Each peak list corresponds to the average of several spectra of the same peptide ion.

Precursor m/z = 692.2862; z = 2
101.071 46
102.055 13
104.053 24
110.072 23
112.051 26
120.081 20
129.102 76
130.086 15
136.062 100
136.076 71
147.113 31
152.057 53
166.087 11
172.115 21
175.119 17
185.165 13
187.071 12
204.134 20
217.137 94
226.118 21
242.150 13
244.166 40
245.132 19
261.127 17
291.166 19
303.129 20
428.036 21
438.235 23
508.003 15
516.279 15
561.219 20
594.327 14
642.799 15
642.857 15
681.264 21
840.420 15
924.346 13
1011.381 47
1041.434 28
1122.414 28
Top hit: MLQSNEY[+79.9663]FSGK
How sure: secure, 99%
Mods: phosphorylation on Y7 | Formula: C57H87N14O22PS | Calculated mass: 1382.5578 Da | Share of listed intensity explained: 54% | Protein: Pyrimidine/purine nucleoside phosphorylase (ppnP, P0C037) | Residues: 1-11 | Residues whose order the peaks leave open: M1-L2, N5-E6
Matched peaks: 147.11 [y1 +K] | 204.13 [y2 +G] | 291.17 [y3 +S] | 438.24 [y4 +F] | 681.26 [y5 +Y[+79.9663]] | 924.35 [y7 +NE] | 1011.38 [y8 +S] | 245.13 [b2 +ML] | 129.10 [y1-H2O] | 130.09 [y1-NH3] | 1122.41 [y9-NH3] | 561.22 [y9-H2O^2] | 217.14 [a2] | 242.15 [internal LQ] | 101.07 [imm Q] | 102.06 [imm E] | 104.05 [imm M] | 120.08 [imm F] | 136.08 [imm Y]

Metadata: Material from Escherichia coli was analysed. Spectra were acquired by HCD fragmentation.